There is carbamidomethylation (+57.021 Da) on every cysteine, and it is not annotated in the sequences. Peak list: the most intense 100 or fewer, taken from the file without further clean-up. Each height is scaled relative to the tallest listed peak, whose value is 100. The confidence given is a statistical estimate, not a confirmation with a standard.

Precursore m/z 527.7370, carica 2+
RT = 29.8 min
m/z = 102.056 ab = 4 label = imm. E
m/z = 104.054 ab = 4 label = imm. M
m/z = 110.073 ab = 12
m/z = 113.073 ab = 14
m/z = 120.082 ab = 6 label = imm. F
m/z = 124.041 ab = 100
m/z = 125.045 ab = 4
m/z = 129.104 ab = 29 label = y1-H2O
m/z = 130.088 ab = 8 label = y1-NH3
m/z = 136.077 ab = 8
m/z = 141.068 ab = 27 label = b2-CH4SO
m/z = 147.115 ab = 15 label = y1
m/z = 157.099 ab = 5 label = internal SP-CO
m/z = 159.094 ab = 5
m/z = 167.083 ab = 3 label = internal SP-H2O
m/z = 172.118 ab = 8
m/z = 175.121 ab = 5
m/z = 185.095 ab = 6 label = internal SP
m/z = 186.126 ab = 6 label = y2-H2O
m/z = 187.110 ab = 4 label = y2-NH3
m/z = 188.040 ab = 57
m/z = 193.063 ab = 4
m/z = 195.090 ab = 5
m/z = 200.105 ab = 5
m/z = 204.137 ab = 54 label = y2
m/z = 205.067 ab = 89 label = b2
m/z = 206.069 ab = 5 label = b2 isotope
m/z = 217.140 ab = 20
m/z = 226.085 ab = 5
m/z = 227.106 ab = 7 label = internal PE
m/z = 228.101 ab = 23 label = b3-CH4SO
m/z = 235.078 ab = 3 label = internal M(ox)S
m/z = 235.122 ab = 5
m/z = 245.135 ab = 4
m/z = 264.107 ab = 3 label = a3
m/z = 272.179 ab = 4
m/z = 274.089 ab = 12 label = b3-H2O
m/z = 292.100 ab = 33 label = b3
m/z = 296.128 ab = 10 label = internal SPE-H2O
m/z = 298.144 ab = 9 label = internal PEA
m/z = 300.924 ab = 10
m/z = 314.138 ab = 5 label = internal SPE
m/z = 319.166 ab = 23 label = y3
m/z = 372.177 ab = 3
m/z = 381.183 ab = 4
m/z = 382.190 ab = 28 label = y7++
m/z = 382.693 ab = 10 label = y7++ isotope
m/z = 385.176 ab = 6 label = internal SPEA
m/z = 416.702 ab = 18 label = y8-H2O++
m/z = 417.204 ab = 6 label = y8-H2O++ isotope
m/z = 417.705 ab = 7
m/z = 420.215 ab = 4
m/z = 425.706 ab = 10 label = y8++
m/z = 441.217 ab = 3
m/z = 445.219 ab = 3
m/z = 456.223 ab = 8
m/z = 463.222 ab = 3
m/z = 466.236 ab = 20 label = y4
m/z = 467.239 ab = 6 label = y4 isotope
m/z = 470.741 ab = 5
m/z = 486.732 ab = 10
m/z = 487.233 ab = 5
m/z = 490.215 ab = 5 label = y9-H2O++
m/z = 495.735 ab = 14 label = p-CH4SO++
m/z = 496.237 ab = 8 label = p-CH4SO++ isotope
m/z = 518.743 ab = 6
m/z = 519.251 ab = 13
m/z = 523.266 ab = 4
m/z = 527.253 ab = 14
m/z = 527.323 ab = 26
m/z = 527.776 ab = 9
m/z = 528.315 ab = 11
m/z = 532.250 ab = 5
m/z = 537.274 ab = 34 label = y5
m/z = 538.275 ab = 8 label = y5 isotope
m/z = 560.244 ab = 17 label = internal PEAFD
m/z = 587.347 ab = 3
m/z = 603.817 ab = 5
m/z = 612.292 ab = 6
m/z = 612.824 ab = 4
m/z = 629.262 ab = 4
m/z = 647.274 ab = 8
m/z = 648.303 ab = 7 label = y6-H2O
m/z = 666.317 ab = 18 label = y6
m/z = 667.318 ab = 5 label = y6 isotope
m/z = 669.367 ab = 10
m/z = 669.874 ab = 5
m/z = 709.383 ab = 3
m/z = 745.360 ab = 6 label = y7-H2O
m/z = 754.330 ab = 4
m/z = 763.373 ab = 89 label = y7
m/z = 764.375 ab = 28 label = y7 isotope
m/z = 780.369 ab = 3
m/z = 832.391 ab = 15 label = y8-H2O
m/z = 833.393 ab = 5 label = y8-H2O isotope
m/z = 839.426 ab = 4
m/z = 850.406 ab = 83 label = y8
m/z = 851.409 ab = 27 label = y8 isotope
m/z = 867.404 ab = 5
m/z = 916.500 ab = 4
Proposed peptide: GM(ox)SPEAFDGK 0.99
PTMs: oxidation on M2
Chemical formula: C44H67N11O17S
Calculated monoisotopic mass: 1053.4437 Da
Organism: Carnobacterium maltaromaticum

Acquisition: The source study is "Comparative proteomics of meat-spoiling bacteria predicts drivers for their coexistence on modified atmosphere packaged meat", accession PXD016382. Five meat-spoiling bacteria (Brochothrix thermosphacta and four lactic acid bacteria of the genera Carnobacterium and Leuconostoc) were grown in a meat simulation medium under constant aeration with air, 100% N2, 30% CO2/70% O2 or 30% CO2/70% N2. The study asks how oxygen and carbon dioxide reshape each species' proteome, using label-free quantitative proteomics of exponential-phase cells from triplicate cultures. Proteins were cut into peptides with trypsin. Recorded with HCD fragmentation (instrument: Q Exactive HF-X).